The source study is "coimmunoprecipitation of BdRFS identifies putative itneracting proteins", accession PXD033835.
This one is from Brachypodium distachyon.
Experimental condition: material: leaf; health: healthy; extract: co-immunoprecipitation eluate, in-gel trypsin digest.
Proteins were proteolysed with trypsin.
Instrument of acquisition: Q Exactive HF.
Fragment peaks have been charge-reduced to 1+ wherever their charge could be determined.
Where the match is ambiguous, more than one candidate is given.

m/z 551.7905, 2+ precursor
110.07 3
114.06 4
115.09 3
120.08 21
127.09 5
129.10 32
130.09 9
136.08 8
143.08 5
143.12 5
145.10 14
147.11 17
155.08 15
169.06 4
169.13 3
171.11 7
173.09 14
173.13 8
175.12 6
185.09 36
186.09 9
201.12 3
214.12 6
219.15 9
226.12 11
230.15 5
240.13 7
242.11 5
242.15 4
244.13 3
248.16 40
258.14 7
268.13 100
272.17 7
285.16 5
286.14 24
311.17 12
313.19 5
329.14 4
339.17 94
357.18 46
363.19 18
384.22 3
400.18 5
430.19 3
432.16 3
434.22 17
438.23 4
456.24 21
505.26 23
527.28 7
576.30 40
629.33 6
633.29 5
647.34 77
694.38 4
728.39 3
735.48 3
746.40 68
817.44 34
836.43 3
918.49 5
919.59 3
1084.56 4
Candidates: {"(ac)-AATAVAAAADTK": "very high, 99%"}
PTMs: acetylation on the N-terminus
Chemical formula: C46H79N13O18
Monoisotopic mass: 1101.5666 Da
Mass error: -0.1 ppm
Source protein: UTP--glucose-1-phosphate uridylyltransferase (LOC100830469, I1ISL8)
Residues: 2-13
Measured neutral mass: 1101.566 Da
Assignments:
268.13: b3-H2O
339.17: b4-H2O
647.34: y7
746.40: y8
357.18: b4
576.30: y6
248.16: y2
185.09: b2
817.44: y9
129.10: y1-H2O
286.14: b3
505.26: y5
456.24: b5
363.19: y3
147.11: y1
434.22: y4
155.08: internal AT-H2O
145.10: internal AT-CO
173.09: internal AT
226.12: internal ATA-H2O
130.09: y1-NH3
258.14: a3
527.28: b6
171.11: internal AV
629.33: y7-H2O
214.12: internal AAA
230.15: y2-H2O
918.49: y10
143.12: internal AV-CO
285.16: internal AAAA
143.08: internal AA
313.19: internal AVAA
329.14: internal AAAD
438.23: b5-H2O
114.06: b1
242.15: internal AVA
728.39: y8-H2O
244.13: internal ATA
115.09: internal AA-CO